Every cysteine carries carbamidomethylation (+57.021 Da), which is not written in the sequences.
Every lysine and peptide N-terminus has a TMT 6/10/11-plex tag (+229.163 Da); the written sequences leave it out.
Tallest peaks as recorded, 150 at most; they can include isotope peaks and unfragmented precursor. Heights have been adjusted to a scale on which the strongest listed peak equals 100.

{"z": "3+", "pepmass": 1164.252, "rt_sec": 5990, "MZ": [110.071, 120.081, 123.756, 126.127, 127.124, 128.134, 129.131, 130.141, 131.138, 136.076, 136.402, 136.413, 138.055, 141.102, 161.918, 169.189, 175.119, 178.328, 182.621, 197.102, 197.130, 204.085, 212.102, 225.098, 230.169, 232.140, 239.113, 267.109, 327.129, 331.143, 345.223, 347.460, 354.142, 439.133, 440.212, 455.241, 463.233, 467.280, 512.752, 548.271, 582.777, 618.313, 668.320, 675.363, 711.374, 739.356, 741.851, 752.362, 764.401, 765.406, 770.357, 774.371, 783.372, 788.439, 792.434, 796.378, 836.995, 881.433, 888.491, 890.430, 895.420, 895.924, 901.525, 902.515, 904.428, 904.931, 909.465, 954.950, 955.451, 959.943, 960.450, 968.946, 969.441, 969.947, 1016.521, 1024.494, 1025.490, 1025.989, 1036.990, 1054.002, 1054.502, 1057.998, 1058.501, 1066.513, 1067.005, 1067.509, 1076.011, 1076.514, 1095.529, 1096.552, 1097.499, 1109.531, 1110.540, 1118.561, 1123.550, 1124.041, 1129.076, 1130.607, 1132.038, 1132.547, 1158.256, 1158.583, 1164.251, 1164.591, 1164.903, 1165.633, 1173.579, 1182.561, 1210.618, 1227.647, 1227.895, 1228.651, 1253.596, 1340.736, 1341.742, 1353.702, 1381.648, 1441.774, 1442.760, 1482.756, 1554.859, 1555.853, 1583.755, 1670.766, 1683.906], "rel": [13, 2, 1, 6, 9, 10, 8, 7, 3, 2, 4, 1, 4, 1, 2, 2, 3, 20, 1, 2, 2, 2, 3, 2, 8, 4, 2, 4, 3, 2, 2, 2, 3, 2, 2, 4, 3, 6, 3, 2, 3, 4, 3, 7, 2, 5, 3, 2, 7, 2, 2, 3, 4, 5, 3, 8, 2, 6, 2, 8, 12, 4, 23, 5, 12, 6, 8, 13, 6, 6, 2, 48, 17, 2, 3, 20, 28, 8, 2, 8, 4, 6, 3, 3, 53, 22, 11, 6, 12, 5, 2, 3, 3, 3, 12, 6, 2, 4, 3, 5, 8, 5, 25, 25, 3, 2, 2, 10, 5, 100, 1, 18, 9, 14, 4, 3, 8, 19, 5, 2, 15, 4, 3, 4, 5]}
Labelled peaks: [(175.119, "y1 +R"), (232.140, "y2 +G"), (345.223, "y3 +I"), (675.363, "y6 +GCI"), (788.439, "y7 +I"), (901.525, "y8 +L"), (1130.607, "y10 +ND"), (1227.647, "y11 +P"), (1340.736, "y12 +I"), (1441.774, "y13 +T"), (1554.859, "y14 +L"), (1683.906, "y15 +E"), (668.320, "b3 +GYW[Dioxidation]"), (739.356, "b4 +A"), (796.378, "b5 +G"), (909.465, "b6 +L"), (1024.494, "b7 +D"), (1095.529, "b8 +A"), (1182.561, "b9 +S"), (1253.596, "b10 +A"), (1381.648, "b11 +Q"), (1583.755, "b13 +TT"), (1670.766, "b14 +S"), (904.428, "b15^2+ +H"), (968.946, "b16^2+ +E"), (1025.490, "b17^2+ +L"), (1076.011, "b18^2+ +T"), (1132.547, "b19^2+ +I"), (1210.618, "y11-NH3"), (895.420, "b15-H2O^2+"), (959.943, "b16-H2O^2+"), (1067.005, "b18-H2O^2+"), (1123.550, "b19-H2O^2+"), (1158.256, "prec-H2O^3+"), (1164.251, "prec^3+"), (197.102, "internal-SH-CO"), (212.102, "internal-PN"), (225.098, "internal-SH"), (239.113, "internal-HE-CO"), (267.109, "internal-HE"), (327.129, "internal-PND"), (331.143, "internal-IGC"), (354.142, "internal-SHE"), (440.212, "internal-IPND"), (110.071, "H immonium"), (136.076, "Y immonium"), (230.169, "intact tag"), (126.127, "tag reporter"), (127.124, "tag reporter"), (128.134, "tag reporter"), (129.131, "tag reporter"), (130.141, "tag reporter"), (131.138, "tag reporter"), (895.924, "b15-H2O^2+ M+1"), (904.931, "b15^2+ M+1"), (960.450, "b16-H2O^2+ M+1"), (969.441, "b16^2+ M+1"), (969.947, "b16^2+ M+2"), (1025.989, "b17^2+ M+1"), (1067.509, "b18-H2O^2+ M+1"), (1076.514, "b18^2+ M+1"), (1158.583, "prec-H2O^3+ M+1"), (1164.591, "prec^3+ M+1"), (1228.651, "y11 M+1"), (1341.742, "y12 M+1"), (1555.853, "y14 M+1")]
Candidate peptides:
* GYW[Dioxidation]AGLDASAQTTSHELTIPNDLIGCIIGR (prob. 0.85)
Modifications: dioxidation on W3
Elemental formula: C149[13C]4H241N40[15N]O50S
Calculated mass: 3489.7401 Da
Neutral mass: 3489.734 Da

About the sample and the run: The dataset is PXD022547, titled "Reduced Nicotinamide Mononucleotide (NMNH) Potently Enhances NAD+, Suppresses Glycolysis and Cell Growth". Sample organism: Homo sapiens. Recorded for this sample: material: cultured cells. Digested with trypsin. Acquisition details: instrument Orbitrap Fusion Lumos, fragmentation HCD.